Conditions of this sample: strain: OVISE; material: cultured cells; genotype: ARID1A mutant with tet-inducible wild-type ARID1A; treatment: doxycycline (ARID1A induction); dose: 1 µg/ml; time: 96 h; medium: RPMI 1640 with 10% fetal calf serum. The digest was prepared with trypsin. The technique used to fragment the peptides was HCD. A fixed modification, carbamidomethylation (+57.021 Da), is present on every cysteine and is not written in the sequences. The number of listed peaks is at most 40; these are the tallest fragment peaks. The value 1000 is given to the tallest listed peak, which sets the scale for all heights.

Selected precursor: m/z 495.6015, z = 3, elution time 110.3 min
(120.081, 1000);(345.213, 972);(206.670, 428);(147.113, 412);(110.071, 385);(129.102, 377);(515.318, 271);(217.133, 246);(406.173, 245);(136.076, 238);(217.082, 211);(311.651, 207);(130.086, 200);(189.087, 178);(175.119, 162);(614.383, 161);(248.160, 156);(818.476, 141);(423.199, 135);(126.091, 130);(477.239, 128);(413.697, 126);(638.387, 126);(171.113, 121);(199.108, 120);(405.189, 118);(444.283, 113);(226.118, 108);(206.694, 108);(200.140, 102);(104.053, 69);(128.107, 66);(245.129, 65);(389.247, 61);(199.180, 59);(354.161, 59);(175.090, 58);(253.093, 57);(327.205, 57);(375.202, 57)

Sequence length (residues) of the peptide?
The peptide is 13 residues long.

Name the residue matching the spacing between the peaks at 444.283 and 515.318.
A gap of 71.035 fits alanine (A), residue mass 71.037.

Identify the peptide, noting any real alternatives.
[+42.0106]-KDHPFGFVAVPTK, probability 0.99

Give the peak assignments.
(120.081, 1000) imm F;(345.213, 972) y3+;(206.670, 428) ?;(147.113, 412) y1+;(110.071, 385) imm H;(129.102, 377) y1-H2O+;(515.318, 271) y5+;(217.133, 246) int(PF-CO);(406.173, 245) b3-NH3+;(136.076, 238) ?;(217.082, 211) ?;(311.651, 207) ?;(130.086, 200) y1-NH3+;(189.087, 178) ?;(175.119, 162) ?;(614.383, 161) y6+;(248.160, 156) y2+;(818.476, 141) y8+;(423.199, 135) b3+;(126.091, 130) ?;(477.239, 128) ?;(413.697, 126) ?;(638.387, 126) ?;(171.113, 121) b1+;(199.108, 120) int(PT);(405.189, 118) b3-H2O+;(444.283, 113) y4+;(226.118, 108) ?;(206.694, 108) ?;(200.140, 102) ?;(104.053, 69) ?;(128.107, 66) ?;(245.129, 65) int(PF);(389.247, 61) ?;(199.180, 59) ?;(354.161, 59) b6-NH3++;(175.090, 58) ?;(253.093, 57) int(DH);(327.205, 57) y3-H2O+;(375.202, 57) int(GFVA)

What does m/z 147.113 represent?
Assignment for m/z 147.113: y1+, i.e. the last residue (K), charge 1+.

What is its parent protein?
SUMO-conjugating enzyme UBC9 (UBE2I, P63279), residues 18 to 30.